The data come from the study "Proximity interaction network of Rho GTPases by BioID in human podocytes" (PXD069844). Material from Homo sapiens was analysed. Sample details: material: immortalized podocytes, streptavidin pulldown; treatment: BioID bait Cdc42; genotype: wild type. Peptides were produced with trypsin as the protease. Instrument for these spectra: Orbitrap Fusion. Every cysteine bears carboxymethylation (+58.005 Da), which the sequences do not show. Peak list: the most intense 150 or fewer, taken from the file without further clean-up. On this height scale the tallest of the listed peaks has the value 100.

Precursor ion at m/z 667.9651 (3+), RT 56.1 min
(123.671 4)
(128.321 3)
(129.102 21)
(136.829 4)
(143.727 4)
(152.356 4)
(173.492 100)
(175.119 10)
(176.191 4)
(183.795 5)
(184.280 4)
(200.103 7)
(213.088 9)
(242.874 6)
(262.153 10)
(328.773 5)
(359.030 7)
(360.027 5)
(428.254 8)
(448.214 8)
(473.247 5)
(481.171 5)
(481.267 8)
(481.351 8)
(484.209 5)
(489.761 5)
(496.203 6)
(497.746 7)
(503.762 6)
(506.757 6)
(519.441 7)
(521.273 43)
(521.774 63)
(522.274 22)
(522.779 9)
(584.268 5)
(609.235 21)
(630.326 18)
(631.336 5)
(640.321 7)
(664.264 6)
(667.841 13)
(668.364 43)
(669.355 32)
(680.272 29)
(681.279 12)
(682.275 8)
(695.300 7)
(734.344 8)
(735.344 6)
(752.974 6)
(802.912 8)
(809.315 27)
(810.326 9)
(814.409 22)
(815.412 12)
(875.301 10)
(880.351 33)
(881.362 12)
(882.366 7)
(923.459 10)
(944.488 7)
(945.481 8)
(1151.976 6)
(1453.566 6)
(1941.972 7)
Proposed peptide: IKADPDGPEAQAEACSGER
Chance of being right: 99%
Modifications: only the fixed ones; Elemental formula: C80H128N24O34S; Monoisotopic mass: 2000.8745 Da; Share of listed intensity explained: 24%; Backbone bonds with an ion: 10 of 18; From protein: H/ACA ribonucleoprotein complex subunit 2 (NHP2, Q9NX24); Location: 4-22; Protein's organism: Homo sapiens; Precursor neutral mass: 2000.873 Da
Fragment matches: 175.119 y1; 448.214 y4; 609.235 y5; 680.272 y6; 809.315 y7; 880.351 y8; 428.254 b4; 640.321 b6; 923.459 b9; 497.746 b10^2; 496.203 y9-NH3^2; 681.279 y6 isotope; 881.362 y8 isotope; 882.366 y8 2nd isotope